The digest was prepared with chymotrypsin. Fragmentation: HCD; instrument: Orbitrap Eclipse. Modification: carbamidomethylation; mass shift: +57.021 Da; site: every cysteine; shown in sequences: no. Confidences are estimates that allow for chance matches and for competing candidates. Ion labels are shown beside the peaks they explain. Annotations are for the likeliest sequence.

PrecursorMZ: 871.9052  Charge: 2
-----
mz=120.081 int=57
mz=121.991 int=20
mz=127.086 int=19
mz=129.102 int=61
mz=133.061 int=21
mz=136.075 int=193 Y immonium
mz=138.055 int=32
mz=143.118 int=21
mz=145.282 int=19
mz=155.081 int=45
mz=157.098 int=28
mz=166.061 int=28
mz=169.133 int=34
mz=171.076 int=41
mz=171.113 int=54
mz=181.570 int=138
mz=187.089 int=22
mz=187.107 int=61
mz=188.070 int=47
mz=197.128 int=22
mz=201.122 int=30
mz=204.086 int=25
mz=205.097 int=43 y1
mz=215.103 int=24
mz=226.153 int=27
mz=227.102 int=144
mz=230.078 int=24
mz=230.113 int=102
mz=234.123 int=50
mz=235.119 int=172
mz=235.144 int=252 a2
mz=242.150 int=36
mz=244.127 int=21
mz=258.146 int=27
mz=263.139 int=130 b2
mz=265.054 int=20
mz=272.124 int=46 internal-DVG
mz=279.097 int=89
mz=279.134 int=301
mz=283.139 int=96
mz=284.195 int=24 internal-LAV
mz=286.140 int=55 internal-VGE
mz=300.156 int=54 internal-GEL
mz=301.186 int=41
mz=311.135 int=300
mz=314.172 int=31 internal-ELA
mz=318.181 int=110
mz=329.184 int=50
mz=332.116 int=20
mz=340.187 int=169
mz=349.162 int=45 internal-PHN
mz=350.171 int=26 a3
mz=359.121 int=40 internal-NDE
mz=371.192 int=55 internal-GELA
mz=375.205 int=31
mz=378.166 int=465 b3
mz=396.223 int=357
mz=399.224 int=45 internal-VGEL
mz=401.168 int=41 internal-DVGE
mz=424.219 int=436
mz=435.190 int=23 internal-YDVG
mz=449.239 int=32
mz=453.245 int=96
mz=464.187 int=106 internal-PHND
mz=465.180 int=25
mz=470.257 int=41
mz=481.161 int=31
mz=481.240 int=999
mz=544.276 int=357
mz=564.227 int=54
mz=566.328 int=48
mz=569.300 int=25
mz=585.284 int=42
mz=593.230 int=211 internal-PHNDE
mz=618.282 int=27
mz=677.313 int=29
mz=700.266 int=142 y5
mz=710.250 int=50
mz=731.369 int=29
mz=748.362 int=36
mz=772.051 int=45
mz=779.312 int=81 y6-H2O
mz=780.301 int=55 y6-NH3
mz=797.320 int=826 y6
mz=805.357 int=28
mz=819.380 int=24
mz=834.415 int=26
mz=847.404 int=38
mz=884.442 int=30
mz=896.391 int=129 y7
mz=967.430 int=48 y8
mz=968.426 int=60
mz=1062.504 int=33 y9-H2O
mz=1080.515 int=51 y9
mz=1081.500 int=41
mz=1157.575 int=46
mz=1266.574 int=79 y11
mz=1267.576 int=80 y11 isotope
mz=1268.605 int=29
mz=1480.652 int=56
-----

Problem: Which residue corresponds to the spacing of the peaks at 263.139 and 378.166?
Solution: A difference of 115.027 is observed; it matches aspartate (D), residue mass 115.027.

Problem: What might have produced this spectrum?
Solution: {"VYDVGELAVPHNDEW": 0.99}

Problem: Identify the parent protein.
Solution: Cytoplasmic dynein 1 intermediate chain 1 (DYNC1I1, O14576), residues 604 to 618.

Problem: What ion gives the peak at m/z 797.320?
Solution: It is y6 at m/z 797.320: the last 6 residues (PHNDEW), charge 1+.